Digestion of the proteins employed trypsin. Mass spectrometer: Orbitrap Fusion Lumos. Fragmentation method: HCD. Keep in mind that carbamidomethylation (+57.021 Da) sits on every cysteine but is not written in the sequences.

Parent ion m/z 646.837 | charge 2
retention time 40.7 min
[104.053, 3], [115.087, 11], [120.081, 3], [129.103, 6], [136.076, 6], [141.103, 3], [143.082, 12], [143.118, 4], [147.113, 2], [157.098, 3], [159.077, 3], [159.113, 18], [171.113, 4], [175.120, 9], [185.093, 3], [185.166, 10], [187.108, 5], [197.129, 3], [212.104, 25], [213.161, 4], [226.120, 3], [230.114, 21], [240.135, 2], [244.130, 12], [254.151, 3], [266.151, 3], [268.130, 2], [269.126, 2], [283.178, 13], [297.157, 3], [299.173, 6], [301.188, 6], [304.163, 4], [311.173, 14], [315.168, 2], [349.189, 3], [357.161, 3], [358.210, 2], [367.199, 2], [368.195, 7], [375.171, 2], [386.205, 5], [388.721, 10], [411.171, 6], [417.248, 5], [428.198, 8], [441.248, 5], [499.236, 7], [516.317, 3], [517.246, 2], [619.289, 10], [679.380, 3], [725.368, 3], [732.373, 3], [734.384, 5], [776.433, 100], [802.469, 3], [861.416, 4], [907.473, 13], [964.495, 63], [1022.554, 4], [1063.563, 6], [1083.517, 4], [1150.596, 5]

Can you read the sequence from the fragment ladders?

The precursor sits at m/z 646.837 with charge 2+, so the neutral mass is 1291.659 Da.

From a start of water plus a proton (19.018), the y ions read from the C-terminal end:
y1 175.120: +156.102 = R
y2 304.163: +129.043 = E
y3 417.248: +113.085 = L/I
y4 516.317: +99.069 = V
y5 679.380: +163.063 = Y
y6 776.433: +97.053 = P
y7 907.473: +131.040 = M
y8 964.495: +57.022 = G
y9 1063.563: +99.068 = V
y10 1150.596: +87.033 = S
From the last y ion up to MH+: 142.07 = perhaps A + A

b ladder (N-terminus first), start = proton (1.007):
b2 143.082: +142.075 = perhaps A + A
b3 230.114: +87.032 = S
b? 386.205: +156.091 = possibly R, or G + V
b? 517.246: +131.041 = M

Reading, N- to C-terminus: (142.075 Da)SVGMPYVLER (unresolved stretches are given as masses). I and L are not distinguished.

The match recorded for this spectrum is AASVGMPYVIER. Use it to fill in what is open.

142.075: AA, 142.074 by calculation
Its calculated mass is 1291.659 Da, and the precursor gives 1291.659.

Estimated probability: 0.99
Annotated peaks:
mz,ion
776.433,y6
964.495,y8
212.104,b3-H2O
230.114,b3
159.113,internal SV-CO
311.173,b4-H2O
907.473,y7
244.130,internal SVG
143.082,b2
115.087,a2
388.721,y6++
185.166,internal VI-CO
175.120,y1
499.236,b6-H2O
368.195,b5-H2O
129.103,internal VG-CO
136.076,imm Y
1063.563,y9
417.248,y3
1150.596,y10
187.108,internal SV
386.205,b5
304.163,y2
213.161,internal VI
226.120,internal SVG-H2O
679.380,y5
104.053,imm M
159.077,internal AS
516.317,y4
157.098,internal VG
375.171,internal SVGM
358.210,a5
517.246,b6
315.168,internal ASVG